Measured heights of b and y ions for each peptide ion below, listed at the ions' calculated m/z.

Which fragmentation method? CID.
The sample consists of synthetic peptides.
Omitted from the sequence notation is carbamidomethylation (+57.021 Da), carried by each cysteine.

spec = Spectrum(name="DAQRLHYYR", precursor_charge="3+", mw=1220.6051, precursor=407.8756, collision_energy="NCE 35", mz=np.array([169.595, 175.119, 187.071, 236.119, 251.126, 292.661, 315.130, 319.656, 338.182, 361.191, 376.198, 442.722, 454.248, 471.231, 501.246, 518.278, 553.796, 584.315, 638.305, 721.374, 751.389, 884.437]), intensity=np.array([2, 119, 96, 21, 48, 9, 20, 200, 358, 486, 98, 90, 264, 104, 1000, 833, 98, 155, 108, 40, 17, 1]), annotation=["y2²⁺", "y1", "b2", "b4²⁺", "y3²⁺", "b5²⁺", "b3", "y4²⁺", "y2", "b6²⁺", "y5²⁺", "b7²⁺", "y6²⁺", "b4", "y3", "y7²⁺", "y8²⁺", "b5", "y4", "b6", "y5", "b7"])

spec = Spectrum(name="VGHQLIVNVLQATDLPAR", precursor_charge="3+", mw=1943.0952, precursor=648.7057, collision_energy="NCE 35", mz=np.array([246.156, 268.153, 286.164, 294.156, 336.687, 343.209, 372.206, 374.229, 422.215, 431.251, 436.235, 456.293, 480.785, 492.777, 535.299, 537.327, 542.311, 571.320, 599.333, 601.356, 636.875, 648.383, 672.367, 687.399, 705.409, 743.405, 744.912, 747.451, 801.454, 849.981, 861.494, 871.463, 885.499, 894.510, 923.021, 960.562, 984.547, 1073.647, 1083.616, 1197.659, 1201.705]), intensity=np.array([7, 5, 1, 10, 15, 485, 2, 6, 19, 101, 64, 317, 400, 108, 43, 444, 26, 479, 39, 639, 1000, 8, 533, 415, 14, 451, 597, 103, 696, 10, 85, 405, 38, 6, 3, 187, 87, 106, 10, 4, 20]), annotation=["y2", "b5²⁺", "y5²⁺", "b3", "y6²⁺", "y3", "y7²⁺", "b7²⁺", "b4", "b8²⁺", "y8²⁺", "y4", "b9²⁺", "y9²⁺", "b5", "b10²⁺", "y10²⁺", "y5", "y11²⁺", "b11²⁺", "b12²⁺", "b6", "y6", "b13²⁺", "y13²⁺", "y7", "b14²⁺", "b7", "b15²⁺", "b16²⁺", "b8", "y8", "b17²⁺", "y16²⁺", "y17²⁺", "b9", "y9", "b10", "y10", "y11", "b11"])

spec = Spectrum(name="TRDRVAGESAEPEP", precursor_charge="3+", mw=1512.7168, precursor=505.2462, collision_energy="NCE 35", mz=np.array([187.095, 245.113, 258.156, 265.146, 342.166, 350.198, 373.183, 443.230, 471.209, 486.746, 522.265, 529.284, 542.246, 571.278, 586.786, 628.791, 629.278, 635.313, 699.834, 756.411, 758.320, 815.342, 1141.548]), intensity=np.array([1, 2, 1, 1, 61, 1, 2, 3, 4, 20, 14, 1, 1, 1, 260, 1, 1, 28, 1000, 1, 1, 1, 1]), annotation=["b3²⁺", "y2", "b2", "b4²⁺", "y3", "b6²⁺", "b3", "b8²⁺", "y4", "b9²⁺", "b10²⁺", "b4", "y5", "y11²⁺", "b11²⁺", "y12²⁺", "y6", "b12²⁺", "b13²⁺", "b7", "y7", "y8", "y11"])

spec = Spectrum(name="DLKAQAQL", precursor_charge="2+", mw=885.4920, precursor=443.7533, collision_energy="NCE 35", mz=np.array([132.102, 229.118, 260.160, 278.658, 314.177, 329.698, 331.198, 357.213, 378.206, 386.240, 428.250, 459.256, 530.293, 556.309, 627.346, 658.388, 755.405, 771.472]), intensity=np.array([81, 261, 101, 2, 113, 8, 231, 113, 1000, 26, 64, 34, 170, 341, 245, 506, 580, 1]), annotation=["y1", "b2", "y2", "b5²⁺", "b6²⁺", "y6²⁺", "y3", "b3", "b7²⁺", "y7²⁺", "b4", "y4", "y5", "b5", "b6", "y6", "b7", "y7"])

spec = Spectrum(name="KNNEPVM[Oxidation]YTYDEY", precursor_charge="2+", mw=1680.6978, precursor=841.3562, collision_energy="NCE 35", mz=np.array([243.145, 311.124, 357.188, 415.197, 426.151, 486.231, 547.253, 583.283, 589.214, 628.784, 682.352, 686.298, 690.262, 750.819, 829.387, 853.325, 992.451, 1000.360, 1093.498, 1099.429, 1196.482, 1256.562, 1325.524, 1371.589, 1439.567, 1500.631, 1553.610]), intensity=np.array([4, 22, 8, 3, 41, 235, 19, 9, 87, 24, 209, 145, 118, 1000, 203, 84, 208, 144, 216, 14, 335, 203, 19, 111, 13, 16, 1]), annotation=["b2", "y2", "b3", "b7²⁺", "y3", "b4", "b9²⁺", "b5", "y4", "b10²⁺", "b6", "b11²⁺", "y5", "b12²⁺", "b7", "y6", "b8", "y7", "b9", "y8", "y9", "b10", "y10", "b11", "y11", "b12", "y12"])

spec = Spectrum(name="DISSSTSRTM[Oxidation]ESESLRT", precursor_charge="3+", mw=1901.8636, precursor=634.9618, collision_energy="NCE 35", mz=np.array([195.129, 229.118, 238.645, 276.167, 303.166, 316.150, 389.251, 403.182, 417.701, 468.225, 476.283, 484.721, 490.214, 535.245, 541.743, 591.262, 605.325, 606.264, 613.296, 649.780, 656.812, 678.294, 692.357, 707.336, 714.301, 750.852, 757.817, 794.368, 814.359, 821.400, 834.395, 837.884, 892.410, 894.426, 935.443, 968.435, 1069.483, 1082.478, 1211.521]), intensity=np.array([1, 60, 1, 9, 3, 20, 15, 10, 8, 15, 41, 19, 11, 25, 26, 19, 33, 47, 94, 12, 73, 7, 26, 142, 31, 128, 13, 186, 8, 29, 16, 1000, 100, 7, 5, 7, 10, 1, 1]), annotation=["y3²⁺", "b2", "y4²⁺", "y2", "y5²⁺", "b3", "y3", "b4", "b8²⁺", "b9²⁺", "y4", "y8²⁺", "b5", "y9²⁺", "b10²⁺", "b6", "y5", "b11²⁺", "y10²⁺", "b12²⁺", "y11²⁺", "b7", "y6", "y12²⁺", "b13²⁺", "y13²⁺", "b14²⁺", "y14²⁺", "b15²⁺", "y7", "b8", "y15²⁺", "b16²⁺", "y16²⁺", "b9", "y8", "y9", "b10", "b11"])

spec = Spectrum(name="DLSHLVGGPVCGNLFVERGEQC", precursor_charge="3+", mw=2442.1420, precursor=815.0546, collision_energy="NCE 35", mz=np.array([229.118, 307.107, 316.150, 333.184, 436.150, 438.732, 439.195, 453.209, 488.267, 493.171, 512.729, 566.293, 568.282, 569.271, 596.793, 626.293, 649.272, 653.814, 654.804, 665.362, 710.356, 722.383, 734.819, 778.315, 779.405, 783.890, 784.353, 833.424, 861.390, 876.457, 877.383, 889.901, 897.946, 939.435, 975.996, 995.977, 1004.507, 1024.452, 1069.028, 1108.023, 1133.058, 1135.556, 1137.536, 1164.565, 1192.578, 1251.579, 1306.621, 1308.600, 1419.705, 1468.631, 1566.773, 1567.699, 1665.842, 1794.884]), intensity=np.array([1, 73, 5, 1, 8, 11, 11, 6, 11, 71, 30, 31, 15, 17, 15, 10, 122, 72, 42, 137, 608, 46, 57, 243, 126, 349, 349, 107, 73, 8, 239, 175, 142, 26, 380, 10, 113, 304, 961, 8, 1000, 68, 34, 1, 9, 8, 13, 22, 19, 10, 5, 4, 1, 2]), annotation=["b2", "y2", "b3", "b6²⁺", "y3", "b9²⁺", "y7²⁺", "b4", "b10²⁺", "y4", "y8²⁺", "b5", "b11²⁺", "y9²⁺", "b12²⁺", "y10²⁺", "y5", "b13²⁺", "y11²⁺", "b6", "b14²⁺", "b7", "y12²⁺", "y6", "b8", "b15²⁺", "y13²⁺", "b16²⁺", "y15²⁺", "b9", "y7", "y16²⁺", "b17²⁺", "y17²⁺", "b18²⁺", "y18²⁺", "b19²⁺", "y8", "b20²⁺", "y20²⁺", "b21²⁺", "b11", "y9", "y21²⁺", "b12", "y10", "b13", "y11", "b14", "y12", "b15", "y13", "b16", "b17"])

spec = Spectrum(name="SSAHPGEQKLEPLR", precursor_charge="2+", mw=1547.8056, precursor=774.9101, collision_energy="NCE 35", mz=np.array([246.108, 288.203, 383.167, 385.256, 397.675, 442.272, 480.220, 506.793, 514.298, 518.265, 535.304, 537.242, 582.786, 583.830, 627.382, 631.312, 652.359, 666.284, 687.854, 687.878, 731.394, 755.477, 794.343, 883.536, 922.438, 1012.579, 1035.522, 1069.600, 1164.564, 1166.653, 1261.617, 1303.712, 1374.701, 1374.749, 1461.781]), intensity=np.array([1, 3, 190, 150, 1, 2, 10, 1, 55, 1, 5, 9, 2, 243, 67, 3, 86, 55, 60, 60, 28, 45, 21, 88, 30, 30, 17, 97, 149, 1000, 2, 8, 29, 29, 1]), annotation=["b3", "y2", "b4", "y3", "b8²⁺", "y7²⁺", "b5", "y8²⁺", "y4", "b10²⁺", "y9²⁺", "b6", "b11²⁺", "y10²⁺", "y5", "b12²⁺", "y11²⁺", "b7", "b13²⁺", "y12²⁺", "y13²⁺", "y6", "b8", "y7", "b9", "y8", "b10", "y9", "b11", "y10", "b12", "y11", "b13", "y12", "y13"])

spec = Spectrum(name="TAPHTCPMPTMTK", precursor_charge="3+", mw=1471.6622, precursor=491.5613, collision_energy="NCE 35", mz=np.array([147.113, 173.092, 190.104, 204.106, 248.160, 270.145, 289.154, 334.645, 379.201, 383.171, 403.201, 407.204, 448.691, 480.249, 483.216, 497.218, 508.251, 533.740, 547.742, 577.301, 602.270, 613.262, 650.796, 663.786, 668.282, 686.315, 708.342, 765.335, 805.395, 896.375, 965.425, 1066.473]), intensity=np.array([6, 66, 1, 4, 5, 4, 26, 24, 8, 54, 47, 13, 172, 77, 62, 2, 3, 15, 7, 311, 7, 9, 1000, 19, 31, 17, 10, 4, 28, 9, 2, 3]), annotation=["y1", "b2", "y3²⁺", "b4²⁺", "y2", "b3", "y5²⁺", "b6²⁺", "y3", "b7²⁺", "y7²⁺", "b4", "b8²⁺", "y4", "y8²⁺", "b9²⁺", "b5", "y9²⁺", "b10²⁺", "y5", "y10²⁺", "b11²⁺", "y11²⁺", "b12²⁺", "b6", "y12²⁺", "y6", "b7", "y7", "b8", "y8", "y9"])

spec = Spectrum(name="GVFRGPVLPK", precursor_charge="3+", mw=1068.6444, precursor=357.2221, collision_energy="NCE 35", mz=np.array([122.586, 147.113, 157.097, 228.663, 304.166, 305.700, 357.208, 357.250, 383.750, 457.285, 462.277, 506.819, 517.288, 553.371, 610.392, 614.341, 713.409, 826.493]), intensity=np.array([1, 1, 629, 4, 1, 27, 9, 9, 63, 1000, 12, 8, 27, 10, 33, 17, 13, 1]), annotation=["y2²⁺", "y1", "b2", "y4²⁺", "b3", "y6²⁺", "b7²⁺", "y3", "y7²⁺", "y8²⁺", "b9²⁺", "y9²⁺", "b5", "y5", "y6", "b6", "b7", "b8"])

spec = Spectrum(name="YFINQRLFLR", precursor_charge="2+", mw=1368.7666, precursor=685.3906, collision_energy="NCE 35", mz=np.array([288.203, 311.139, 411.716, 416.761, 424.223, 435.271, 468.259, 473.783, 530.325, 538.266, 548.355, 598.335, 603.859, 666.325, 704.457, 822.426, 832.515, 935.510, 946.558, 1059.642, 1082.578, 1195.662, 1206.711]), intensity=np.array([105, 493, 26, 165, 89, 284, 44, 135, 272, 180, 554, 95, 177, 198, 38, 394, 54, 199, 113, 30, 357, 1000, 6]), annotation=["y2", "b2", "b6²⁺", "y6²⁺", "b3", "y3", "b7²⁺", "y7²⁺", "y8²⁺", "b4", "y4", "b9²⁺", "y9²⁺", "b5", "y5", "b6", "y6", "b7", "y7", "y8", "b8", "b9", "y9"])

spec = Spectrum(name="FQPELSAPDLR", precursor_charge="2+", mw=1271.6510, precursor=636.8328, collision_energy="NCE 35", mz=np.array([276.134, 286.164, 288.203, 373.187, 386.222, 403.230, 499.269, 500.283, 502.230, 563.299, 571.320, 615.314, 658.352, 702.346, 771.436, 773.383, 870.436, 900.479, 985.463, 997.531, 1098.547, 1125.590]), intensity=np.array([285, 1, 49, 3, 1, 1, 598, 95, 9, 6, 50, 54, 81, 36, 34, 56, 1, 9, 27, 1000, 6, 1]), annotation=["b2", "y5²⁺", "y2", "b3", "y7²⁺", "y3", "y9²⁺", "y4", "b4", "y10²⁺", "y5", "b5", "y6", "b6", "y7", "b7", "b8", "y8", "b9", "y9", "b10", "y10"])

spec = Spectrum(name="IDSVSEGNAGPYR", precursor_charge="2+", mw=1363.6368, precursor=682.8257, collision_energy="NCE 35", mz=np.array([229.118, 316.150, 338.182, 339.172, 415.219, 432.204, 435.235, 475.720, 492.257, 502.251, 525.254, 563.294, 568.770, 626.284, 631.293, 677.337, 688.315, 734.358, 802.358, 863.401, 873.395, 930.416, 950.433, 1027.469, 1049.501, 1136.533, 1190.532, 1251.560]), intensity=np.array([53, 82, 11, 4, 66, 7, 342, 43, 895, 36, 32, 322, 157, 41, 111, 70, 4, 709, 85, 309, 285, 98, 1000, 5, 68, 92, 37, 17]), annotation=["b2", "b3", "y2", "y6²⁺", "b4", "y8²⁺", "y3", "y9²⁺", "y4", "b5", "y10²⁺", "y5", "y11²⁺", "y12²⁺", "b6", "y6", "b7", "y7", "b8", "y8", "b9", "b10", "y9", "b11", "y10", "y11", "b12", "y12"])

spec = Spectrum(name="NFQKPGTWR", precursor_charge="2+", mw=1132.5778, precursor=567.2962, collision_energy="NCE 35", mz=np.array([175.119, 260.137, 262.119, 308.166, 308.664, 361.198, 387.201, 390.177, 436.741, 462.246, 480.240, 510.275, 518.272, 519.267, 615.325, 616.320, 672.346, 744.415, 773.394, 872.474, 959.473]), intensity=np.array([23, 6, 68, 9, 9, 24, 23, 198, 72, 50, 78, 107, 41, 59, 43, 1000, 31, 283, 17, 156, 34]), annotation=["y1", "y4²⁺", "b2", "b5²⁺", "y5²⁺", "y2", "b7²⁺", "b3", "y7²⁺", "y3", "b8²⁺", "y8²⁺", "b4", "y4", "b5", "y5", "b6", "y6", "b7", "y7", "b8"])